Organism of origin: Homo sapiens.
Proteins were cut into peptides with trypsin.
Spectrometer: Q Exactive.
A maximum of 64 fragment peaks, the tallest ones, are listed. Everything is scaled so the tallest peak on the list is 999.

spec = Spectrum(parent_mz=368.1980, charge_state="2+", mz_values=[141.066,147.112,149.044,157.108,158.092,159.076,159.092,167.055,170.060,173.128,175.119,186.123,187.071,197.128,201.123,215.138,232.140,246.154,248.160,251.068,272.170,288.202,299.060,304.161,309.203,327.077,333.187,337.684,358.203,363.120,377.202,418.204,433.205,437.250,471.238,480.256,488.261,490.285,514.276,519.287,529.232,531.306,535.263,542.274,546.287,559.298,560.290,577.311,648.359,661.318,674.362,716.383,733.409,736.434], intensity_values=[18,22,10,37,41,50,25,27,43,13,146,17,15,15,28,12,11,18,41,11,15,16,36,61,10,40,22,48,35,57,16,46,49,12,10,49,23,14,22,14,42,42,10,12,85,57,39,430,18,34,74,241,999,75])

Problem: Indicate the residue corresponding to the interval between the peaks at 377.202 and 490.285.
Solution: The step is 113.083; leucine or isoleucine (L/I) has residue mass 113.084 and matches it.

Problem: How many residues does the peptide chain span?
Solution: The peptide has 7 residues.

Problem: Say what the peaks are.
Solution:
147.112 → y_1
248.160 → y_2
377.202 → y_3
490.285 → y_4
577.311 → y_5
648.359 → y_6
159.076 → b_2
560.290 → y_5-17
141.066 → b_2-18

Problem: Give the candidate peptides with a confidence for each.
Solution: SASLETK (confident, 99%)